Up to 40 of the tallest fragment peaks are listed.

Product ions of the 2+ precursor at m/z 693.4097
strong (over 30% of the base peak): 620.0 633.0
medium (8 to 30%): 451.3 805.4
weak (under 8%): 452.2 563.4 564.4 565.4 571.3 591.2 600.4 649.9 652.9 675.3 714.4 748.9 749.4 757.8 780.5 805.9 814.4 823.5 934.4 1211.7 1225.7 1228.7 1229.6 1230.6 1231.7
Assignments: {"451.3": "y3 +YLR"}
Potential peptides:
#1 [TMTpro]-FALLADYLR: 0.75

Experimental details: The sample derives from Streptomyces formicae. The sample: material: whole-cell biomass; medium: SFM agar; time: 5 days growth. The protease used was trypsin. Spectra from Orbitrap Eclipse, fragmentation method CID. Expect fragment mass errors of up to 0.5 m/z.